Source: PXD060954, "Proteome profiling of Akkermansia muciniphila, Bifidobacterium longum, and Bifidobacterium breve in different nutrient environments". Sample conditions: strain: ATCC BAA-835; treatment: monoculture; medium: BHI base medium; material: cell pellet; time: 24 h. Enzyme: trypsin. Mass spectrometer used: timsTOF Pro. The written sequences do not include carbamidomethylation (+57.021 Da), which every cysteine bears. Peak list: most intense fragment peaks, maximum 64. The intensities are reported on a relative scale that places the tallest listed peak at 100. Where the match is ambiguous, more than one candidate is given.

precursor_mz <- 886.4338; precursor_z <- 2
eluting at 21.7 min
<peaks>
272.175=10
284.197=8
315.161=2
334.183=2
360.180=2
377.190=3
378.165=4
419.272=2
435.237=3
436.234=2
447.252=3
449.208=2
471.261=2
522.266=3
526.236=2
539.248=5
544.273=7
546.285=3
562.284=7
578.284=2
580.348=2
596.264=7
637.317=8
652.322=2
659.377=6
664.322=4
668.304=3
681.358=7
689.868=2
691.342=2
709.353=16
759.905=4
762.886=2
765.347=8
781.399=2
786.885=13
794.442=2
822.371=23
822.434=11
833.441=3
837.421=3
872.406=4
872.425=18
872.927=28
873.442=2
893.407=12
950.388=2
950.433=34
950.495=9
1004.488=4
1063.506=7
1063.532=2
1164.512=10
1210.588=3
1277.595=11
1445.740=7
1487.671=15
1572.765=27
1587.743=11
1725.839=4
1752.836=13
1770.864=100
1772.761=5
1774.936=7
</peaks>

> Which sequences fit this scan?
  IAVYDFLGAGENSYPR [0.99]

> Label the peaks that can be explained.
272.175 is y2, 284.197 is b3, 378.165 is VYD internal, 435.237 is y3, 447.252 is b4, 522.266 is y4, 539.248 is YDFL internal, 544.273 is b5-H2O, 562.284 is b5, 681.358 is a6, 691.342 is b6-H2O, 709.353 is b6, 765.347 is y6, 794.442 is a7, 822.371 is y7, 822.434 is b7, 893.407 is y8, 950.433 is y9, 950.495 is b9, 1063.506 is y10, 1210.588 is y11, 1587.743 is y14

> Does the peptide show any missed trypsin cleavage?
None present.

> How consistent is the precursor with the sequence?
Theory gives m/z 886.4361; the error is then -2.6 ppm.